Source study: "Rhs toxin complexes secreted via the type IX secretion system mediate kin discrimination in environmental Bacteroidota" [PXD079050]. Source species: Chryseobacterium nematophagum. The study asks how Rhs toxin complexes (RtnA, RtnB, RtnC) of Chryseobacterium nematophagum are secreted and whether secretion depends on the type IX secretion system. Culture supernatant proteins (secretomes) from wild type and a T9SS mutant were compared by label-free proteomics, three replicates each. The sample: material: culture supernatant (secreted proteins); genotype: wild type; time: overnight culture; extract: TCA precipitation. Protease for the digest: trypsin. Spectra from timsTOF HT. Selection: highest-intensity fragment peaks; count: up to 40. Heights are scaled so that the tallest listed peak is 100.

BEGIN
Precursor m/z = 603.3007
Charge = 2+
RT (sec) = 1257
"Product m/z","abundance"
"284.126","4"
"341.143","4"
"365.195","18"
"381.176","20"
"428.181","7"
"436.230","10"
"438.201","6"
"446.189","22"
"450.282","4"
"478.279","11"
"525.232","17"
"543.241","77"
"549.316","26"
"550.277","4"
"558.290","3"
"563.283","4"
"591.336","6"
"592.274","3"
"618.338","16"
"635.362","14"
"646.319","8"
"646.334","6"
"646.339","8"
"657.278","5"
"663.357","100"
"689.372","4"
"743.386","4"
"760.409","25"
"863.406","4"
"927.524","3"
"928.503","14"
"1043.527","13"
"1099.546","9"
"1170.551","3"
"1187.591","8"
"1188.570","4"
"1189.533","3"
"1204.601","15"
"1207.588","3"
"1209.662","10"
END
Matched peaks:
m/z 284.126: internal PAD
m/z 341.143: internal PADG
m/z 365.195: b3+
m/z 381.176: internal PPAD
m/z 428.181: y5-H2O+
m/z 436.230: internal HIAN
m/z 438.201: internal PPADG
m/z 446.189: y5+
m/z 450.282: a4+
m/z 478.279: b4+
m/z 525.232: y6-H2O+
m/z 543.241: y6+
m/z 549.316: b5+
m/z 635.362: a6+
m/z 646.334: b6-NH3+
m/z 657.278: y7+
m/z 663.357: b6+
m/z 743.386: b7-NH3+
m/z 760.409: b7+
m/z 928.503: b9+
m/z 1043.527: b10+
Plausible peptides:
1) VQHIANPPADGS (confidence 0.99)
Molecular formula: C51H80N16O18; Backbone bonds with an ion: 7 of 11; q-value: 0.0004; Measured neutral mass: 1204.587 Da; Termini: one end was not made by the enzyme; Order not fixed by the main ion series: V1-H3, P8-A9, G11-S12